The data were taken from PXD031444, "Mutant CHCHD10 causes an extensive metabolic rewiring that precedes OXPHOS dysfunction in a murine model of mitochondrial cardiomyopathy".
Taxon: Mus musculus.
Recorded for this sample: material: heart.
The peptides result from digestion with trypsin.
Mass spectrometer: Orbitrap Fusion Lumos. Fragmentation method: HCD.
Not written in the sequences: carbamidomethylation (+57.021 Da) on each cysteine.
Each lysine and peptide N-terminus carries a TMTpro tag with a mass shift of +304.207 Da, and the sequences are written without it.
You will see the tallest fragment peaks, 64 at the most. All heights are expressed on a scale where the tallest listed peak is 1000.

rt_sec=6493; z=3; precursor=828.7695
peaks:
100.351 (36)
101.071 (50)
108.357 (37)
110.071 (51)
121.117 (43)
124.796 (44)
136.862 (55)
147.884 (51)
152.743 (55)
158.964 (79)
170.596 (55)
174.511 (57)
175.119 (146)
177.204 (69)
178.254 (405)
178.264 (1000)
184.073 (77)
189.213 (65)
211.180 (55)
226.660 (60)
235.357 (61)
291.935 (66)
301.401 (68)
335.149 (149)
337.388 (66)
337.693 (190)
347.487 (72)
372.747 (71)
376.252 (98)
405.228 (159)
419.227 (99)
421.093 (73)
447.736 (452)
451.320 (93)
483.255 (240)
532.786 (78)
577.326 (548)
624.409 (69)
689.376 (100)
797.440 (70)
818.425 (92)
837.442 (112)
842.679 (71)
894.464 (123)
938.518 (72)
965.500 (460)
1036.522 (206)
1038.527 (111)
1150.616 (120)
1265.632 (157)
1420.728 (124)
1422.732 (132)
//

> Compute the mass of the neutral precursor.
2483.287 Da = 3 × (m/z − 1.00728).

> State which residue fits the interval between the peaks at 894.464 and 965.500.
The observed gap, 71.036, agrees with the residue mass of alanine (A), 71.037.

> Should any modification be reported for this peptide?
No.

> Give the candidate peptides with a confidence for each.
1. ASGGPYGAVGVDLAFEQLLCR (95%)

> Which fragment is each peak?
577.33 [b4]; 965.50 [b8]; 1036.52 [y8]; 335.15 [y2]; 175.12 [y1]; 1420.73 [y12]; 894.46 [b7]; 837.44 [b6]; 689.38 [y5]; 376.25 [b1]; 818.43 [y6]; 101.07 [Q immonium]

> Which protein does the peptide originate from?
Heat shock 70 kDa protein 12B (Hspa12b, Q9CZJ2), residues 346 to 366.

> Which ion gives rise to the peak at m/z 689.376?
At m/z 689.376: y5, corresponding to the last 5 residues (QLLCR), charge 1+.

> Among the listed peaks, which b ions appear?
b1, b4, b6, b7 and b8.

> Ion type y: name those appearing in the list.
y1, y2, y5, y6, y8 and y12.